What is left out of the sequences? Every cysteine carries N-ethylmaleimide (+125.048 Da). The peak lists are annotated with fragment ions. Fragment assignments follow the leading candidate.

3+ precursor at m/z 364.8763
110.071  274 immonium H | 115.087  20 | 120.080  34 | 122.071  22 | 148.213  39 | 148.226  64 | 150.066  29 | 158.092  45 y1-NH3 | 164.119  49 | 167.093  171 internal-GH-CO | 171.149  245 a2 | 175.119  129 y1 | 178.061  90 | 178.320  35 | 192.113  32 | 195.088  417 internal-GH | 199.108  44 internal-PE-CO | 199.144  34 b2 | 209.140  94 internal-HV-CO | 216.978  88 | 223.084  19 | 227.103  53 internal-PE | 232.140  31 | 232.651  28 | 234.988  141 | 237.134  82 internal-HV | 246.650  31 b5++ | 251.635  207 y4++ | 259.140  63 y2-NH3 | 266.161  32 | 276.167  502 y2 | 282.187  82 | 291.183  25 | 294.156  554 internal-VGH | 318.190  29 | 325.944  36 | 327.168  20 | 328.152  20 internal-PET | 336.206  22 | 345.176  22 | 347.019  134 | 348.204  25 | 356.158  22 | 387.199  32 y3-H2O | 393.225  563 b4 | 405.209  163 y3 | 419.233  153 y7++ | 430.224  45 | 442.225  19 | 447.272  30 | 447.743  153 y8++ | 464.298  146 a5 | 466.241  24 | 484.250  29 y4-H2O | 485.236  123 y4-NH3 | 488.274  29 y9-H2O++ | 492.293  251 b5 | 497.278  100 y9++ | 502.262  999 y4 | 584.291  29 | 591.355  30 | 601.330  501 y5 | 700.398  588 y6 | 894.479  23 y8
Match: VVGHVVPETR
Confidence: high, 99%
PTMs: none | Precursor error: -1.5 ppm | Matched intensity: 83% | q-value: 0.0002 | Order not shown by the fragments: none

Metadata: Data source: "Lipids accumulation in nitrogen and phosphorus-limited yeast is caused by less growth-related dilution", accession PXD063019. The study's record names Yarrowia lipolytica and Rhodotorula toruloides. The sample: strain: IFO0880; material: cells; method: label-free data-dependent acquisition, Orbitrap Fusion Lumos. Peptides were generated by digestion with trypsin. Fragmentation: HCD.